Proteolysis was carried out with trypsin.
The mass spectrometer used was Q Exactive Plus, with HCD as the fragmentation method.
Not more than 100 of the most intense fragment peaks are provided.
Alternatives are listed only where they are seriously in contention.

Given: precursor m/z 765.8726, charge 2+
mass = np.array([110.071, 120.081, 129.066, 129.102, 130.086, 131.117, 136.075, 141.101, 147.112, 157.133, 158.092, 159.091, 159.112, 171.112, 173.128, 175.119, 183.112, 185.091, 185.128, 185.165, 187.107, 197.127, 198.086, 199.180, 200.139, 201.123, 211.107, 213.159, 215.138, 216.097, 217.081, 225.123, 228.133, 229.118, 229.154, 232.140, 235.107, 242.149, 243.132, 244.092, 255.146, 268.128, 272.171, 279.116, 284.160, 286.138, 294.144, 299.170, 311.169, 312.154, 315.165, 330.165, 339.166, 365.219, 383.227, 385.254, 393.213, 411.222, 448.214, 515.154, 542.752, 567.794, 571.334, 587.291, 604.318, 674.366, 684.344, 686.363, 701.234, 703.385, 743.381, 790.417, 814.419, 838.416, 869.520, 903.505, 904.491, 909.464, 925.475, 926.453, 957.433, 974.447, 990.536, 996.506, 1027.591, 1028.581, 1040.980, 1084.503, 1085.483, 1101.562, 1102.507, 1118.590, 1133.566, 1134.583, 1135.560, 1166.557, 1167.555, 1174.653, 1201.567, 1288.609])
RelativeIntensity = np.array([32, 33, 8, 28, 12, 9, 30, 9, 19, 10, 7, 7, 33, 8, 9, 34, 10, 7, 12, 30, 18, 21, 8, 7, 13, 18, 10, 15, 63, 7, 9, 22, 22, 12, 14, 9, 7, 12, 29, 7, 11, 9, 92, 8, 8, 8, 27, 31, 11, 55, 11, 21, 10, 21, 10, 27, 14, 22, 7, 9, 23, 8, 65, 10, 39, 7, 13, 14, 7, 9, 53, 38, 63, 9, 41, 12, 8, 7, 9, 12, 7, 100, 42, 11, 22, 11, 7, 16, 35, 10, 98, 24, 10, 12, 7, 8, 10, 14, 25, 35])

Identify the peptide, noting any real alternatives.
ELSVQC(+57.02)AGDWLPR
Confidence: 99%
Lower-ranked matches: none close

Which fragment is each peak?
974.447 -> y8; 1102.507 -> y9; 272.171 -> y2; 571.334 -> y4; 215.138 -> a2; 814.419 -> y7; 312.154 -> b3-18; 743.381 -> y6; 1085.483 -> y9-17; 1288.609 -> y11; 175.119 -> y1; 159.112 -> int SV-28; 243.132 -> b2; 385.254 -> y3; 1201.567 -> y10; 542.752 -> y9-18^2; 225.123 -> b2-18; 228.133 -> int VQ; 411.222 -> b4-18; 330.165 -> b3; 187.107 -> int SV; 201.123 -> int LS; 1084.503 -> y9-18; 686.363 -> y5; 200.139 -> int VQ-28; 255.146 -> y2-17; 315.165 -> int SVQ; 183.112 -> int LS-18; 173.128 -> int LS-28; 129.066 -> int AG; 158.092 -> y1-17; 244.092 -> int AGD; 159.091 -> Imm-W

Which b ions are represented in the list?
b2 and b3.